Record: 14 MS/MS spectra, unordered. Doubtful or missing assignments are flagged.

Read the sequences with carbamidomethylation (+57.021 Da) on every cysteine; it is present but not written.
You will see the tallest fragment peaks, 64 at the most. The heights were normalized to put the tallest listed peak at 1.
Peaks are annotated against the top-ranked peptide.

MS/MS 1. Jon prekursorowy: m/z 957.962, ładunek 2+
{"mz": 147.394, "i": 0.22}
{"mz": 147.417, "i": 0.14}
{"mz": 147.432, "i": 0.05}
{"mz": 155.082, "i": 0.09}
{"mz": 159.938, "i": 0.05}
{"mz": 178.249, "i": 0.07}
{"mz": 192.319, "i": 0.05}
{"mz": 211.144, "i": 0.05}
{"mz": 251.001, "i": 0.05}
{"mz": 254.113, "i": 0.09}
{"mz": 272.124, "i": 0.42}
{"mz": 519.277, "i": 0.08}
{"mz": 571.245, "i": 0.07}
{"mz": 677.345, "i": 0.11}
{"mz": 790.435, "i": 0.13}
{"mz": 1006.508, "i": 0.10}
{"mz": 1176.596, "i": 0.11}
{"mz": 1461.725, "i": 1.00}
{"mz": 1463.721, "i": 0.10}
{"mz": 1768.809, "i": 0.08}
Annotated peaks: -
Possible sequences: no peptide assigned

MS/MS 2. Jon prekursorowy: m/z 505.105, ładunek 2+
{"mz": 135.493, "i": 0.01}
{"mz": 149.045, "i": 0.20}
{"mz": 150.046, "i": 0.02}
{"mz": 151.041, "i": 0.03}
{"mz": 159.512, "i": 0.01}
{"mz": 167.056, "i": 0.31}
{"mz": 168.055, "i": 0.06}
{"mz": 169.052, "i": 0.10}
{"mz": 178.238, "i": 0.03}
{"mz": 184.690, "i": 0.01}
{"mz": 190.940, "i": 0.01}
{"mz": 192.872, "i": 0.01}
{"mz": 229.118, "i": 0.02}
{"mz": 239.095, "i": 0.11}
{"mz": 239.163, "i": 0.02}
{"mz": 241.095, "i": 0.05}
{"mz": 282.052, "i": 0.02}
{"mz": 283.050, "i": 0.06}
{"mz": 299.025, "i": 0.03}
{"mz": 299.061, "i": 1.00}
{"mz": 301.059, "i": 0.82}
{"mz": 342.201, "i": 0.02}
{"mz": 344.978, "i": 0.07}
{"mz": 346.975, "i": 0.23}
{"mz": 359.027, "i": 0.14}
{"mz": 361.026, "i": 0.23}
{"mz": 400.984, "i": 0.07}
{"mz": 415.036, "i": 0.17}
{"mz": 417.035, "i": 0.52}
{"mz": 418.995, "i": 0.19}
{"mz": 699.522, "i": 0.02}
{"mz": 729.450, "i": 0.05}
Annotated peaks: -
Possible sequences: no confident match

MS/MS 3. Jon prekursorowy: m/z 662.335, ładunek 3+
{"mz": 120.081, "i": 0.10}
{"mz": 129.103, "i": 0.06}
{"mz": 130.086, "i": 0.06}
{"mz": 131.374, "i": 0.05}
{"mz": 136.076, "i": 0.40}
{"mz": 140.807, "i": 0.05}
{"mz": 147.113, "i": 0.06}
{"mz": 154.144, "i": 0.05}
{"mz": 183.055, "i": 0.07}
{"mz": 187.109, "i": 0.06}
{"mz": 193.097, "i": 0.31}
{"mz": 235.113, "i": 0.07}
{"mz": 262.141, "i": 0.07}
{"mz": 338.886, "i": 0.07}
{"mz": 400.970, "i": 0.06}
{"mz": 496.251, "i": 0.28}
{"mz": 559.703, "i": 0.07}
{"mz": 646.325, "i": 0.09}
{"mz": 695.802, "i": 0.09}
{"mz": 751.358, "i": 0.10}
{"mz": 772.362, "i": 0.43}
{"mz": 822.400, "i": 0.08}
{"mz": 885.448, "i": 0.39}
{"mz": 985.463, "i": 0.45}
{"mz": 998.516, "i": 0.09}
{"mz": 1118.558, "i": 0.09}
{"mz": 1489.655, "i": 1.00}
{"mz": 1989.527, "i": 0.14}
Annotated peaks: -
Possible sequences: unassigned

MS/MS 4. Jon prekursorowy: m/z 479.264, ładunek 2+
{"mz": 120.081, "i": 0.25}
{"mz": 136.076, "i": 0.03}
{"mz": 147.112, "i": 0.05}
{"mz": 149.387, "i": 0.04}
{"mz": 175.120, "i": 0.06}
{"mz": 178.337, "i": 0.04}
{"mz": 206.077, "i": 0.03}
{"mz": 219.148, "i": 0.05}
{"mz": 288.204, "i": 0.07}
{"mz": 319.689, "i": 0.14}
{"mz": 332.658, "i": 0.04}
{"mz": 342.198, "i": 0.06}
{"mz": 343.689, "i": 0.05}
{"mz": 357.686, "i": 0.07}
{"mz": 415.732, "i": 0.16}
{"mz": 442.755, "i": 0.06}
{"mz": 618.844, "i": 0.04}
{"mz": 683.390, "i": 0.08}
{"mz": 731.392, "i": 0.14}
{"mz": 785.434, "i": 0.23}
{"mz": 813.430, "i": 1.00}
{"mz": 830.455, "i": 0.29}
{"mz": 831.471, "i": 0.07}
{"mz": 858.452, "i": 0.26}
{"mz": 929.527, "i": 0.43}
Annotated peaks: -
Possible sequences: unassigned

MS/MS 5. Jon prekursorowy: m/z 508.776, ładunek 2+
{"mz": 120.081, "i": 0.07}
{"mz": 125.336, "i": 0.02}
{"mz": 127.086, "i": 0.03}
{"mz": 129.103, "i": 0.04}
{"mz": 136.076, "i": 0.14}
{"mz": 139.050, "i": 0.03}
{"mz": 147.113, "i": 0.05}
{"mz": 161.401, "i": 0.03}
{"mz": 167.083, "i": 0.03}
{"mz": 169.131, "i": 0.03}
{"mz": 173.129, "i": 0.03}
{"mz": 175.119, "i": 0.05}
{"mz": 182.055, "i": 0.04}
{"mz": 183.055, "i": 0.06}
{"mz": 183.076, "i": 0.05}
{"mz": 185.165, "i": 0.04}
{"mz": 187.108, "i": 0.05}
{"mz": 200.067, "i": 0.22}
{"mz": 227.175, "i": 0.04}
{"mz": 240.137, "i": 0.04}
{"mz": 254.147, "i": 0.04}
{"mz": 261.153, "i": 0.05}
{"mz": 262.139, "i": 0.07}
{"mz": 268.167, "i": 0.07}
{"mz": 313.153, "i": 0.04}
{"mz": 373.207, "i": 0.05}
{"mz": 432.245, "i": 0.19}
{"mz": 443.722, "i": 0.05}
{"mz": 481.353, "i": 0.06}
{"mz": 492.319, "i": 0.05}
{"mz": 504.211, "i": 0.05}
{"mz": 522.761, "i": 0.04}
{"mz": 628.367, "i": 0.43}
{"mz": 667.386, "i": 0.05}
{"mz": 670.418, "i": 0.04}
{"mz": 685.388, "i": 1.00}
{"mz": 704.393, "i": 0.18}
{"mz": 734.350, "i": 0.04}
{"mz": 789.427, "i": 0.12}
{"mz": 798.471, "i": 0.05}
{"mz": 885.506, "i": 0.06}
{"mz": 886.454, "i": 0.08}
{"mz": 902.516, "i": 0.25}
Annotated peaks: -
Possible sequences: no confident match

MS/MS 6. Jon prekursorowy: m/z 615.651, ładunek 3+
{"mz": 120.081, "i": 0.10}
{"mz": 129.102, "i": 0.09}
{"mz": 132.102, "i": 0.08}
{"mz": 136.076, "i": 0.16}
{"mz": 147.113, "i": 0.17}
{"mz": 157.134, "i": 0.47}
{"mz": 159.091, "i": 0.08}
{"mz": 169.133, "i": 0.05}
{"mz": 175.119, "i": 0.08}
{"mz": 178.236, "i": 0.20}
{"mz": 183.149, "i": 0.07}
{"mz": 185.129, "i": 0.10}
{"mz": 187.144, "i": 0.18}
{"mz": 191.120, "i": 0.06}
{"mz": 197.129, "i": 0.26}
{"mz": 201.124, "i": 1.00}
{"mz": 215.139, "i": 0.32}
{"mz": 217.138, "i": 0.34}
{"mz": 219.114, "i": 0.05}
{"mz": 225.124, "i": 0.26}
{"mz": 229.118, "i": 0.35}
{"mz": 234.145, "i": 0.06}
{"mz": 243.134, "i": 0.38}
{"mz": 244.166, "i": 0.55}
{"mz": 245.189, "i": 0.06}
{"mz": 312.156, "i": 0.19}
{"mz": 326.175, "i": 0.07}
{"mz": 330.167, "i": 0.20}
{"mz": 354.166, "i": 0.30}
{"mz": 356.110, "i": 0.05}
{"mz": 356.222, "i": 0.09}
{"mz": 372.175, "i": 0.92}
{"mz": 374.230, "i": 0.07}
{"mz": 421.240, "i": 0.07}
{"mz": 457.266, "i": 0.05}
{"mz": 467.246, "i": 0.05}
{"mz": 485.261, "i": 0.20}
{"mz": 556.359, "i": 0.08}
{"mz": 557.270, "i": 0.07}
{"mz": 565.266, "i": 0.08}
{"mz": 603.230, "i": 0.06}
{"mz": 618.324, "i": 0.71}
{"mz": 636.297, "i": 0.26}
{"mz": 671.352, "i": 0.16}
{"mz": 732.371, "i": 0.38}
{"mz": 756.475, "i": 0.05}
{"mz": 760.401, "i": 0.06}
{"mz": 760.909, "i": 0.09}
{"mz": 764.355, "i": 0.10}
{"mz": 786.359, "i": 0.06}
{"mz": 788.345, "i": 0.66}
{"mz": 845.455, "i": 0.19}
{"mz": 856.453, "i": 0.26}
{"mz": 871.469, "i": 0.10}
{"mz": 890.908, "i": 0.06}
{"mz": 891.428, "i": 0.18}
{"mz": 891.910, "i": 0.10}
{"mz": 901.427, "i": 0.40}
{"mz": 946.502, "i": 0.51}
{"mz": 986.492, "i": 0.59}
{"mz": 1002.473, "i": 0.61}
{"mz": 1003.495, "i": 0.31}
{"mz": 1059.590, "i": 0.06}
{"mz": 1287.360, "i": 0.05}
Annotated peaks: -
Possible sequences: unknown

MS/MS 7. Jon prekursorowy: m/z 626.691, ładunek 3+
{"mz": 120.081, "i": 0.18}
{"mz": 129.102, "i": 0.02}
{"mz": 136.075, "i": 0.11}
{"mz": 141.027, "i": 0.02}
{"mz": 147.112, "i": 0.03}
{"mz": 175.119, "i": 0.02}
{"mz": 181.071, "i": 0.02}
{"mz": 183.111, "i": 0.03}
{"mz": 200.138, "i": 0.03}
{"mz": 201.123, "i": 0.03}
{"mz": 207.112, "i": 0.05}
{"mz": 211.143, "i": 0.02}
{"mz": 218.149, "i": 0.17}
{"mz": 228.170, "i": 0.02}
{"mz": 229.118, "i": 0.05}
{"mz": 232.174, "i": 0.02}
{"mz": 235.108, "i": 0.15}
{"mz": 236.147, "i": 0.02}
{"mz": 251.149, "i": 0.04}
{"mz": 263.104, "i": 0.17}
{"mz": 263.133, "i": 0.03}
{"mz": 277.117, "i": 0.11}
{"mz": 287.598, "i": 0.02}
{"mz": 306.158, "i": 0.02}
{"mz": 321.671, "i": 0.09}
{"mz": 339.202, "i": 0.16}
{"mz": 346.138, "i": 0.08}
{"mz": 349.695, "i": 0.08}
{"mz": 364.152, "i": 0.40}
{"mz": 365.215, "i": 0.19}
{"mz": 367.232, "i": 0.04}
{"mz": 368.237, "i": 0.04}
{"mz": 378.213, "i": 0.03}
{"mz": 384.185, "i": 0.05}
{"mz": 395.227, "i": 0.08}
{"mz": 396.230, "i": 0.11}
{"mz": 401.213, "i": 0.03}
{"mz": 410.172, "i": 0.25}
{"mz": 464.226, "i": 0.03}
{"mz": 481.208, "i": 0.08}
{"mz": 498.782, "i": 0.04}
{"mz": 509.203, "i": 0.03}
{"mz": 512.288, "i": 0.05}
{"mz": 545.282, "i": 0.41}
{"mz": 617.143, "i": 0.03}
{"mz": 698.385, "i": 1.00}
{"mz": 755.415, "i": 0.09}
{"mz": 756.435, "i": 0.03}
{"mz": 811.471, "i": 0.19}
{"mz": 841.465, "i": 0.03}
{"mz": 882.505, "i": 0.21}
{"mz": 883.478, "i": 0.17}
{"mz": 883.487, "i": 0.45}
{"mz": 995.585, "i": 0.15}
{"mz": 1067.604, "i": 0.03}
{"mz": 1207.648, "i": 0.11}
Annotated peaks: -
Possible sequences: not identified

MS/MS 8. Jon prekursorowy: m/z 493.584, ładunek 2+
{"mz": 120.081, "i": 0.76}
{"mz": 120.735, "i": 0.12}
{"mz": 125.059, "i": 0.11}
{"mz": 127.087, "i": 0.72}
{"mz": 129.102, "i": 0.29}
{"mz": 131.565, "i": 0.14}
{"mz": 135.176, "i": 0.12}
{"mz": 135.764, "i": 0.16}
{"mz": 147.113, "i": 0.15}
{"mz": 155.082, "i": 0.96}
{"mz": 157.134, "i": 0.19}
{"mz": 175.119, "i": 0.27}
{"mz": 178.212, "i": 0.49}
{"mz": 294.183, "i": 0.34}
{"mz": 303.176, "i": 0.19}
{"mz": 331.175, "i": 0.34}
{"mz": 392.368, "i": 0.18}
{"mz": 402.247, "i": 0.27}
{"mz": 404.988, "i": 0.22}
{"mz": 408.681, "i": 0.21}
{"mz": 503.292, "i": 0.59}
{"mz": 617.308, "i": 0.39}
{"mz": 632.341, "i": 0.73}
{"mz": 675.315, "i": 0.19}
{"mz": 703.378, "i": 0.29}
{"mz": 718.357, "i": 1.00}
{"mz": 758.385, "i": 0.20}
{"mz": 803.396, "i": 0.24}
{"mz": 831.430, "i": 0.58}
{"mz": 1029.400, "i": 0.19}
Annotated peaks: -
Possible sequences: unidentified

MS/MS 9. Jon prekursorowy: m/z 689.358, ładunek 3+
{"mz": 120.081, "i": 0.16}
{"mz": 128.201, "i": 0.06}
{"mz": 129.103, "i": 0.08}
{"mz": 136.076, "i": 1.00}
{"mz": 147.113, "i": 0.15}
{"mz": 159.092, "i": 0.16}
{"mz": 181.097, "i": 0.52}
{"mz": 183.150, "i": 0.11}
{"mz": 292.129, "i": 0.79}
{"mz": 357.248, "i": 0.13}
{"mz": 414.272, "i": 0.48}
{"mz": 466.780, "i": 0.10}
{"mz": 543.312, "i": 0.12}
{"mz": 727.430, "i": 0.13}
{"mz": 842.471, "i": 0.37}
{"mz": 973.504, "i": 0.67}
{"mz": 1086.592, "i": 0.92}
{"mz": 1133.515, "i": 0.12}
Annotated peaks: -
Possible sequences: not identified

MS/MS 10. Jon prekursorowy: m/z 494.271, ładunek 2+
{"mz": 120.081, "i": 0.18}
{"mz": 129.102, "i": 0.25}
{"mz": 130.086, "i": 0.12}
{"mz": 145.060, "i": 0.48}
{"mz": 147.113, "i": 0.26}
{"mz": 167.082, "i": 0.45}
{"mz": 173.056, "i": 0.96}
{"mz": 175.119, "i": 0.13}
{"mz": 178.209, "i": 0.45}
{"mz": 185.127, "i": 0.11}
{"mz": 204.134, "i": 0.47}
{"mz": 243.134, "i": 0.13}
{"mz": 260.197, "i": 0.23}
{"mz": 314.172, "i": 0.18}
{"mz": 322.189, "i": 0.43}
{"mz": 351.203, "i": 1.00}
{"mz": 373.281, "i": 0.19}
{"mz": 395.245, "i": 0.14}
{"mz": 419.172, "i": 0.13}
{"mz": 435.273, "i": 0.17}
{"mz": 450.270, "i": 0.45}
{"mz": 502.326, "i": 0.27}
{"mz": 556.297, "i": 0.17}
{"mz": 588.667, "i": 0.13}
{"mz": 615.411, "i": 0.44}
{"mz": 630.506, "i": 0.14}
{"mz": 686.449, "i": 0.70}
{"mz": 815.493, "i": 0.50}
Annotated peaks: -
Possible sequences: no reliable match

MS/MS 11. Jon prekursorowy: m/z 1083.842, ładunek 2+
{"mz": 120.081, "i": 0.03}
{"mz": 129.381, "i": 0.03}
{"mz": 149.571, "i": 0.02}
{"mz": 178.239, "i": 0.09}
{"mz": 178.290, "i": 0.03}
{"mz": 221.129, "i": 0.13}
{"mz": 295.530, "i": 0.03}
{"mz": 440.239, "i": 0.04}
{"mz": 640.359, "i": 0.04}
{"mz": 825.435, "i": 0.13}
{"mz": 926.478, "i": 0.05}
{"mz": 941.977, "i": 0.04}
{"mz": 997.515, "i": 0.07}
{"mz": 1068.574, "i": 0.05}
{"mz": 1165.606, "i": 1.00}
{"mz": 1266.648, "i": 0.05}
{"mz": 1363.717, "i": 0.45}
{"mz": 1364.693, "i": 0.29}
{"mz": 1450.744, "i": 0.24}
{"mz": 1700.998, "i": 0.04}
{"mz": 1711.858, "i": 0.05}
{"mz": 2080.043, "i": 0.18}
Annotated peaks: -
Possible sequences: not identified

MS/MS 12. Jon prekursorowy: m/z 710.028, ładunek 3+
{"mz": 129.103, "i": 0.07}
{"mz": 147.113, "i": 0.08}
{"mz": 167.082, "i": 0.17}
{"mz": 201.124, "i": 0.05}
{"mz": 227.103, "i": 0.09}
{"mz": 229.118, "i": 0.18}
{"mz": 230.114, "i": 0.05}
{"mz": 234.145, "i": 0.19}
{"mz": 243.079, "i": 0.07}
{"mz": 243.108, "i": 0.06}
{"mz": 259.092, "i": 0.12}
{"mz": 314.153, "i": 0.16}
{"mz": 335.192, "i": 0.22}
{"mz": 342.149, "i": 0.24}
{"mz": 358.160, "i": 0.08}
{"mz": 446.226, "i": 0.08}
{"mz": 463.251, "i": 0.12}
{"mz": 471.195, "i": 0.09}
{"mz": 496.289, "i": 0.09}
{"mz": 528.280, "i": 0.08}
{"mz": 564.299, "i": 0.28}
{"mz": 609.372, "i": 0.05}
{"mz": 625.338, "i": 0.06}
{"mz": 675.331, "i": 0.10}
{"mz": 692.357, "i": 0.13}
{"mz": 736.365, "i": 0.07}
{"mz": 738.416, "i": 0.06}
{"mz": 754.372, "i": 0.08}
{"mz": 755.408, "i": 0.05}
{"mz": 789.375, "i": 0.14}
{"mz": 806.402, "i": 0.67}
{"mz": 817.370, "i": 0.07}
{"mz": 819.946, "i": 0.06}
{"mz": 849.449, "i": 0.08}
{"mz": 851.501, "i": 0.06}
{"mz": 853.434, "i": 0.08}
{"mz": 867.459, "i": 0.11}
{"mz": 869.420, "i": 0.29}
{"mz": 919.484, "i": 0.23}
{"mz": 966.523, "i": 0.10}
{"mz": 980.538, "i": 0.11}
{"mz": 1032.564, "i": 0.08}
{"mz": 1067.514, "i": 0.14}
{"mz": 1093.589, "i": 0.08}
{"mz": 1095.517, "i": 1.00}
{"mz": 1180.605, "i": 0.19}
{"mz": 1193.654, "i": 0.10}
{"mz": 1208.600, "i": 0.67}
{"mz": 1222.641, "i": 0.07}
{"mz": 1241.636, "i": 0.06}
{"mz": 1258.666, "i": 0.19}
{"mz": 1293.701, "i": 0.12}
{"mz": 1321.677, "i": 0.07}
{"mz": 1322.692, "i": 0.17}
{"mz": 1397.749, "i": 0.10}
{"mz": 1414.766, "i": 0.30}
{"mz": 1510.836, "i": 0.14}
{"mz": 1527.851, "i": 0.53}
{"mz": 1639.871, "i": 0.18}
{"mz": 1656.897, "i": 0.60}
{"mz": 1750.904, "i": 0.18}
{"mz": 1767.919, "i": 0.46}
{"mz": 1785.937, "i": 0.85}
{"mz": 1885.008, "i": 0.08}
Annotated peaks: -
Possible sequences: unassigned

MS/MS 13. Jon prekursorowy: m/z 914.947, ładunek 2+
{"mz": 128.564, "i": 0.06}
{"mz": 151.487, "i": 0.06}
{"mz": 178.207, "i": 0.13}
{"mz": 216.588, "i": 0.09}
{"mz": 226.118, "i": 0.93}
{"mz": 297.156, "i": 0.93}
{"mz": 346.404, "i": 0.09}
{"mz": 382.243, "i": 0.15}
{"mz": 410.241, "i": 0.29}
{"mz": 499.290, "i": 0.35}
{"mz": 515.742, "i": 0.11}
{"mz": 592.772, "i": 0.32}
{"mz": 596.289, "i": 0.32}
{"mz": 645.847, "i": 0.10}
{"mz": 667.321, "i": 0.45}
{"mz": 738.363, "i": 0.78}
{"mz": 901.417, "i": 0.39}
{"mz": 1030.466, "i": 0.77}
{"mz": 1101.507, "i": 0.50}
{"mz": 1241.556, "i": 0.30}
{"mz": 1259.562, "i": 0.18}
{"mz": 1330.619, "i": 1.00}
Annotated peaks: -
Possible sequences: no confident match

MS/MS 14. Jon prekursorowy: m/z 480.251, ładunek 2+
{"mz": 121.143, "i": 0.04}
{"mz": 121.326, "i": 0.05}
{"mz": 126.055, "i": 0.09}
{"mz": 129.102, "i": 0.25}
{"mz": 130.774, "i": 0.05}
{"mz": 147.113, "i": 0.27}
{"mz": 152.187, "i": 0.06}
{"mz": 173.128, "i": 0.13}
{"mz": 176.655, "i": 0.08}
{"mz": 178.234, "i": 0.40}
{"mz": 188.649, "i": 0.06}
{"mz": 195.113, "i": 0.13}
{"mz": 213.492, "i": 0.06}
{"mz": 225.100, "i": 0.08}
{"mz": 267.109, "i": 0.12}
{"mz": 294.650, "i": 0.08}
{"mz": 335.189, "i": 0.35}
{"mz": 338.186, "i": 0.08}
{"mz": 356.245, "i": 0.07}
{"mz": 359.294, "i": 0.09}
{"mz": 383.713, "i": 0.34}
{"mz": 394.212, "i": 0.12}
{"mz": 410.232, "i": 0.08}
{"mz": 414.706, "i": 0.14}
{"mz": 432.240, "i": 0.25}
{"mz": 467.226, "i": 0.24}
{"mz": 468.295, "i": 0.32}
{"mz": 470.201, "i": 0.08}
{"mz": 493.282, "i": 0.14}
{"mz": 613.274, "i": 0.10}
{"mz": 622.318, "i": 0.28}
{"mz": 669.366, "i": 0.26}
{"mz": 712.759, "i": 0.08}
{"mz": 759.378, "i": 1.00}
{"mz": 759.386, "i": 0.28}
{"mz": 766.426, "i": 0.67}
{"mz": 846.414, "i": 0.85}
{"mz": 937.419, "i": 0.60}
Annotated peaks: {"y1 +K": 147.113, "y4 +FAQ": 493.282, "y5 +E": 622.318, "y6 +H": 759.378, "y7 +S": 846.414, "b3 +LSH": 338.186, "b4 +E": 467.226, "y1-H2O": 129.102, "y7-H2O++": 414.706, "a2": 173.128}
Possible sequences:
* LSHEFAQK (85%)
Mods: none; Backbone bonds with an ion: 5 of 7; Protein: Uncharacterized protein LOC113498456 (LOC113498456, A0A7E5W1U3); Species: Trichoplusia ni

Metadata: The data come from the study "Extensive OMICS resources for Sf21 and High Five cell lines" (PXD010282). The study's record names Spodoptera frugiperda and Trichoplusia ni. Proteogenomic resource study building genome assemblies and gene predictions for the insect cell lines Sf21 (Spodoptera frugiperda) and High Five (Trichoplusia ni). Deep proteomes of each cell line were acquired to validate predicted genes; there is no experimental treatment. Digestion of the proteins employed trypsin. The peak lists were processed by MaxQuant, which moves fragments of known charge to their 1+ m/z.